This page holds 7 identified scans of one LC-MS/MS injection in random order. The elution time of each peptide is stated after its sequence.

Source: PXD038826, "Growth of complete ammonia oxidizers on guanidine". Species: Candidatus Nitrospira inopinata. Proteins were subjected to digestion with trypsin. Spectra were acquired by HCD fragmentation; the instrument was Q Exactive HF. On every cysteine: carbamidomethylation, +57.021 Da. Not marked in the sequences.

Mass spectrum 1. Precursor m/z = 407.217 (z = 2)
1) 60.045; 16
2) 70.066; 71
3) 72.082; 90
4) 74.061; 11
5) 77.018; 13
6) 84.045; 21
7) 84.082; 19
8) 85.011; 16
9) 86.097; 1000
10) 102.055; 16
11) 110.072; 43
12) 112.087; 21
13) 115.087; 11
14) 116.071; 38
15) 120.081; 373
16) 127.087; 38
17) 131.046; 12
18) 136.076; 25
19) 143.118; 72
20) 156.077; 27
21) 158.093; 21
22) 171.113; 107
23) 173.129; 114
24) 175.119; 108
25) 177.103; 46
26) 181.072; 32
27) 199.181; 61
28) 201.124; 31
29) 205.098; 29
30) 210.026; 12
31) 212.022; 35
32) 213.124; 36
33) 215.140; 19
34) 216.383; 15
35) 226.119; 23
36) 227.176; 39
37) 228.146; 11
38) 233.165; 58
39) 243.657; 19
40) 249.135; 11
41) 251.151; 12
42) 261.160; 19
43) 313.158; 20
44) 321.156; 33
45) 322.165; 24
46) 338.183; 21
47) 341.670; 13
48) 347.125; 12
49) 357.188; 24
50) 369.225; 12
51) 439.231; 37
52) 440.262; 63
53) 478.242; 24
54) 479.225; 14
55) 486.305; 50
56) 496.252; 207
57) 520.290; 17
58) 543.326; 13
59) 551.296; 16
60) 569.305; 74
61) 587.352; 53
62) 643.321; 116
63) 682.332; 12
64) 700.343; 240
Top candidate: LGFGTYR
Chance of being right: 0.99
Annotation:
- 74.061: immonium T
- 86.097: immonium L/I
- 112.087: immonium R-NH3
- 120.081: immonium F
- 136.076: immonium Y
- 143.118: a_2
- 158.093: y_1-NH3
- 171.113: b_2
- 175.119: y_1
- 177.103: GF-CO internal
- 205.098: GF internal
- 313.158: y_5-H2O++
- 321.156: y_2-NH3
- 322.165: y_5++
- 338.183: y_2
- 341.670: y_6-H2O++
- 439.231: y_3
- 478.242: y_4-H2O
- 479.225: y_4-NH3
- 496.252: y_4
- 643.321: y_5
- 682.332: y_6-H2O
- 700.343: y_6
Eluted at 24.5 min

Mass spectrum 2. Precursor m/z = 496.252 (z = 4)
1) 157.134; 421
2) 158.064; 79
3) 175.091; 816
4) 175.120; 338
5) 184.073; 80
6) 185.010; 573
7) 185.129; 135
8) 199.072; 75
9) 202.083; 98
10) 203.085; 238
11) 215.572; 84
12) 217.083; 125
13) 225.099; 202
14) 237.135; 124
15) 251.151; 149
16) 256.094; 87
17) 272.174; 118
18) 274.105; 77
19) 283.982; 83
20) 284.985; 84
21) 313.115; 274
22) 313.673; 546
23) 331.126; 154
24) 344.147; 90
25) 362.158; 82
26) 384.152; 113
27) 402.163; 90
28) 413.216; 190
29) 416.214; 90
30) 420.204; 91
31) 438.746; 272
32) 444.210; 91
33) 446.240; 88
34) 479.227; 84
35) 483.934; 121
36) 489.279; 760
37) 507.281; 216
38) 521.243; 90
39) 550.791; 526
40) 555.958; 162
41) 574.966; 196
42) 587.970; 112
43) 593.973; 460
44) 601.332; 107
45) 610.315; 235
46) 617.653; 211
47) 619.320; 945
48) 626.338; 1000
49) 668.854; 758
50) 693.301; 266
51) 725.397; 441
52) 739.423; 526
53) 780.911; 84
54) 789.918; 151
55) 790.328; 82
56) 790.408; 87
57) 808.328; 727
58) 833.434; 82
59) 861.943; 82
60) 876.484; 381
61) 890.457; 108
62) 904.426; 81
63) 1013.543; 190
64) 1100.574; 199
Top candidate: MAGGSEIVHSHHLHGGSIR
Chance of being right: 0.99
Annotation:
- 175.091: a_2
- 175.120: y_1
- 184.073: GGS-H2O internal
- 199.072: SE-H2O internal
- 202.083: GGS internal
- 203.085: b_2
- 217.083: SE internal
- 225.099: HS internal
- 237.135: VH internal
- 251.151: HL internal
- 256.094: GSE-H2O internal
- 274.105: GSE internal
- 313.673: y_6++
- 331.126: GGSE internal
- 344.147: HSH-H2O internal
- 362.158: HSH internal
- 413.216: y_11+++
- 438.746: y_8++
- 446.240: y_12+++
- 483.934: y_13+++
- 489.279: y_5
- 550.791: y_10++
- 555.958: y_15+++
- 574.966: y_16+++
- 593.973: y_17+++
- 610.315: y_11-H2O++
- 617.653: y_18+++
- 619.320: y_11++
- 626.338: y_6
- 668.854: y_12++
- 725.397: y_13++
- 739.423: y_7
- 780.911: y_14-H2O++
- 789.918: y_14++
- 833.434: y_15++
- 861.943: y_16++
- 876.484: y_8
- 890.457: y_17++
- 1013.543: y_9
- 1100.574: y_10
Eluted at 14.5 min

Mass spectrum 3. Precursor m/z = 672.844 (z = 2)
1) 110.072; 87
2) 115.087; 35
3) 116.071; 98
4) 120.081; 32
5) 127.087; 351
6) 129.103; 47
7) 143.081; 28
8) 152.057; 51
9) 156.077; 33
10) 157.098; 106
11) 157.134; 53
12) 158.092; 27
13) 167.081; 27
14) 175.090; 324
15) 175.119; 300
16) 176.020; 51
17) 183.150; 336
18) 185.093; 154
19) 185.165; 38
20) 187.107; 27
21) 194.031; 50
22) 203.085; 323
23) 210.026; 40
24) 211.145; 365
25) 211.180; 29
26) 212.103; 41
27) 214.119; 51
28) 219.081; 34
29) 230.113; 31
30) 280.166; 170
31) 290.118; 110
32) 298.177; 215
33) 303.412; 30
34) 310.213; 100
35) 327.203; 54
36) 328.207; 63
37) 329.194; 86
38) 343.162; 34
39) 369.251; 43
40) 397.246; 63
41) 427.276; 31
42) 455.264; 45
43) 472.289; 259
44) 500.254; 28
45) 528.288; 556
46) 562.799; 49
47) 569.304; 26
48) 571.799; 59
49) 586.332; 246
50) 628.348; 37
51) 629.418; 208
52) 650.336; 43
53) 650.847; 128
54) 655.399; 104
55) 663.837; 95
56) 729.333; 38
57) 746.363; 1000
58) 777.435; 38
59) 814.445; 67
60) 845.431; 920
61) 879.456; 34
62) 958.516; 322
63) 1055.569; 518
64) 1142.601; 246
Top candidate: AMSPLVCNPTVR
Chance of being right: 0.99
Annotation:
- 157.098: SP-CO internal
- 158.092: y_1-NH3
- 167.081: SP-H2O internal
- 175.090: a_2
- 175.119: y_1
- 183.150: PL-CO internal
- 185.093: SP internal
- 203.085: b_2
- 211.145: PL internal
- 212.103: NP internal
- 219.081: MS internal
- 280.166: SPL-H2O internal
- 290.118: b_3
- 298.177: SPL internal
- 310.213: PLV internal
- 397.246: SPLV internal
- 455.264: y_4-NH3
- 472.289: y_4
- 500.254: b_5
- 528.288: y_9++
- 562.799: y_10-H2O++
- 569.304: y_5-NH3
- 571.799: y_10++
- 586.332: y_5
- 663.837: precursor-H2O++
- 729.333: y_6-NH3
- 746.363: y_6
- 845.431: y_7
- 958.516: y_8
- 1055.569: y_9
- 1142.601: y_10
Eluted at 28.6 min

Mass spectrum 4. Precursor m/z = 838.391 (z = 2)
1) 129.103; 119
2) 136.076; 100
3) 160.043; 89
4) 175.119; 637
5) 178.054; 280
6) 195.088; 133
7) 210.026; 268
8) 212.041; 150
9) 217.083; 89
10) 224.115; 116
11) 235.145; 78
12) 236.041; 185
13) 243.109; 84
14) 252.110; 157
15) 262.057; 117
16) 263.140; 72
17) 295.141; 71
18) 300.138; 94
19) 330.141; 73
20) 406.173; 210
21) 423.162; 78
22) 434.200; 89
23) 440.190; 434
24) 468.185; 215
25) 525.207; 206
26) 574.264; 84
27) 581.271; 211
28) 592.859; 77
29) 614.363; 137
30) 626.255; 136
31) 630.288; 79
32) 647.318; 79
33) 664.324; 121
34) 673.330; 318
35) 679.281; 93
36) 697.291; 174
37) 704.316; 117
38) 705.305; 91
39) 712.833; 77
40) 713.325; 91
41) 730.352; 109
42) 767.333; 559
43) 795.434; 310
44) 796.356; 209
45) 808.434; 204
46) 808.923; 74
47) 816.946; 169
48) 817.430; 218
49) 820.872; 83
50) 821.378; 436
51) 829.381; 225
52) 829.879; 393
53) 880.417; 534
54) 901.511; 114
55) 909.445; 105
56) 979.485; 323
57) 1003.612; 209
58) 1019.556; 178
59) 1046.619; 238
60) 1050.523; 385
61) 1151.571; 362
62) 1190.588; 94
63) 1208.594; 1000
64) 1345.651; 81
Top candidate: SENHGTAVIGEFSGDR
Chance of being right: 0.99
Annotation:
- 175.119: y_1
- 195.088: HG internal
- 217.083: b_2
- 224.115: NH-CO internal
- 252.110: NH internal
- 330.141: y_3-NH3
- 434.200: y_4
- 440.190: a_4
- 468.185: b_4
- 525.207: b_5
- 581.271: y_5
- 626.255: b_6
- 664.324: y_13-H2O++
- 673.330: y_13++
- 679.281: b_7-H2O
- 697.291: b_7
- 730.352: y_14++
- 767.333: y_7
- 796.356: b_8
- 829.381: precursor-H2O++
- 829.879: precursor-NH3++
- 880.417: y_8
- 909.445: b_9
- 979.485: y_9
- 1050.523: y_10
- 1151.571: y_11
- 1190.588: y_12-H2O
- 1208.594: y_12
- 1345.651: y_13
Eluted at 23.3 min

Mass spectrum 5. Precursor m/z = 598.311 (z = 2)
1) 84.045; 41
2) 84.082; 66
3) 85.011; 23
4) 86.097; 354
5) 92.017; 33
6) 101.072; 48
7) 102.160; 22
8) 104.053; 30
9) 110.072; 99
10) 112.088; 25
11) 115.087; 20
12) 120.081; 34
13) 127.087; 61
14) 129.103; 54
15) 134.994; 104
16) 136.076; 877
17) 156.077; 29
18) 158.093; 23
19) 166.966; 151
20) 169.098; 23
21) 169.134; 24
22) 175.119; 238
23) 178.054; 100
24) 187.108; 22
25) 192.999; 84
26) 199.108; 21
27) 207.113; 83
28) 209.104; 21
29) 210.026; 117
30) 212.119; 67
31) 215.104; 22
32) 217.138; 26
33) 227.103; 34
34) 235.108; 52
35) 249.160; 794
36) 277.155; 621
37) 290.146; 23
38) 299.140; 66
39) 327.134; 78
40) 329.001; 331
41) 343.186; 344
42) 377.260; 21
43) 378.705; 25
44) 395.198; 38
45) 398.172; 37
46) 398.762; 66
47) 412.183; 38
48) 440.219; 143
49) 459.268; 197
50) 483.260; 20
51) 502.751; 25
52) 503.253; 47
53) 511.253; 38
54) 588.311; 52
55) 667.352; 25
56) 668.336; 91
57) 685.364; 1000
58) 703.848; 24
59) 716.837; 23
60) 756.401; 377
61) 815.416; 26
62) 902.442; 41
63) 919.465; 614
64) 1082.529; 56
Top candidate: LYYAPEGQVR
Chance of being right: 0.99
Annotation:
- 84.045: immonium E-H2O
- 86.097: immonium L/I
- 101.072: immonium Q
- 112.088: immonium R-NH3
- 136.076: immonium Y
- 158.093: y_1-NH3
- 169.098: AP internal
- 175.119: y_1
- 199.108: PE-CO internal
- 207.113: YA-CO internal
- 227.103: PE internal
- 235.108: YA internal
- 249.160: a_2
- 277.155: b_2
- 299.140: YY-CO internal
- 327.134: YY internal
- 343.186: y_6++
- 378.705: y_7++
- 398.172: YYA internal
- 412.183: PEGQ internal
- 440.219: b_3
- 459.268: y_4
- 483.260: a_4
- 511.253: b_4
- 588.311: y_5
- 667.352: y_6-H2O
- 668.336: y_6-NH3
- 685.364: y_6
- 756.401: y_7
- 902.442: y_8-NH3
- 919.465: y_8
- 1082.529: y_9
Eluted at 23.0 min

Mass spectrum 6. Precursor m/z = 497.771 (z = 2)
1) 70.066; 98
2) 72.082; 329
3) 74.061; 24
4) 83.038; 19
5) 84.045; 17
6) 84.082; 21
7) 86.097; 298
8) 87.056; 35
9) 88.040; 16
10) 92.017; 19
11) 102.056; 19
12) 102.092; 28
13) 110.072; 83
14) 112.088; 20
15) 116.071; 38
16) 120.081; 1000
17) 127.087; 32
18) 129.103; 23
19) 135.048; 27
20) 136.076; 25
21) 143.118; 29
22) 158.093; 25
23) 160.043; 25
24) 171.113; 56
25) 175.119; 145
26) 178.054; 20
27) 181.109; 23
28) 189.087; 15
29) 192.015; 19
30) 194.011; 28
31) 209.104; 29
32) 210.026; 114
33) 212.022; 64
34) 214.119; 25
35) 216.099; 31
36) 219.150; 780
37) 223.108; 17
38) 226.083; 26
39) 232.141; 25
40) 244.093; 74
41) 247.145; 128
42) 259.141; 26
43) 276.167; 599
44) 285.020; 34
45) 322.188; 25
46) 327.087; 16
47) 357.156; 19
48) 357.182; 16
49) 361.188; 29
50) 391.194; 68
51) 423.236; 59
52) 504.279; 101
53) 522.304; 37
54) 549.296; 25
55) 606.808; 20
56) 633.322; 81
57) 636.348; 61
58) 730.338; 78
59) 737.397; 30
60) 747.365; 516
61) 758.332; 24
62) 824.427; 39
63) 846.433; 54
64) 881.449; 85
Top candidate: LGSTNVTFR
Chance of being right: 0.99
Annotation:
- 72.082: immonium V
- 74.061: immonium T
- 86.097: immonium L/I
- 87.056: immonium N
- 112.088: immonium R-NH3
- 120.081: immonium F
- 143.118: a_2
- 158.093: y_1-NH3
- 171.113: b_2
- 175.119: y_1
- 322.188: y_2
- 423.236: y_3
- 522.304: y_4
- 636.348: y_5
- 737.397: y_6
- 824.427: y_7
- 881.449: y_8
Probably mixed in: FVNELDTR (2+, m/z 497.26): b_2 247.145, y_2 276.167, b_3 361.188, y_3 391.194, y_4 504.279, y_5 633.322, y_6 747.365, y_7 846.433
Eluted at 21.1 min

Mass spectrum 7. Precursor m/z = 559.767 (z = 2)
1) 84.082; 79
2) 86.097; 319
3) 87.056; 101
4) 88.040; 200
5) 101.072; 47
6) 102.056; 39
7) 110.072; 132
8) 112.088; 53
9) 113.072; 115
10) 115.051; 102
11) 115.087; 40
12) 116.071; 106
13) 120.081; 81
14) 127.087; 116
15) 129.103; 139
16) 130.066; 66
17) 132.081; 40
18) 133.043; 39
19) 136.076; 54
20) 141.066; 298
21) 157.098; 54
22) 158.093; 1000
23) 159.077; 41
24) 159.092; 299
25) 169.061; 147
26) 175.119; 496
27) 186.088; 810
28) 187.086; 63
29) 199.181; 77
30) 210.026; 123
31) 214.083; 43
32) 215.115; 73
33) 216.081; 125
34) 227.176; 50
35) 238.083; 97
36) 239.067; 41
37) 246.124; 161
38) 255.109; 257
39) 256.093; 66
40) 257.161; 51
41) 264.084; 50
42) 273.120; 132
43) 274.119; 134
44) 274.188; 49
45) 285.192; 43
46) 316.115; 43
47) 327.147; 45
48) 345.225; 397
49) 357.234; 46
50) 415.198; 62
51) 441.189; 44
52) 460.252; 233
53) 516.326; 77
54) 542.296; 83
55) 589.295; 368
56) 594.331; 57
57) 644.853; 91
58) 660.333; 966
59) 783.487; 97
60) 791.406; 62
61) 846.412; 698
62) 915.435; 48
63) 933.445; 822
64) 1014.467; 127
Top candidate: NASWAEDAVR
Chance of being right: 0.99
Annotation:
- 87.056: a_1
- 88.040: immonium D
- 102.056: immonium E
- 112.088: immonium R-NH3
- 141.066: AS-H2O internal
- 158.093: a_2
- 159.077: AS internal
- 159.092: immonium W
- 169.061: b_2-NH3
- 175.119: y_1
- 186.088: b_2
- 246.124: SW-CO internal
- 255.109: b_3-H2O
- 256.093: b_3-NH3
- 257.161: y_2-NH3
- 273.120: b_3
- 274.119: SW internal
- 274.188: y_2
- 316.115: AED internal
- 345.225: y_3
- 415.198: y_7-NH3++
- 441.189: b_4-H2O
- 460.252: y_4
- 589.295: y_5
- 660.333: y_6
- 846.412: y_7
- 915.435: y_8-H2O
- 933.445: y_8
Eluted at 22.7 min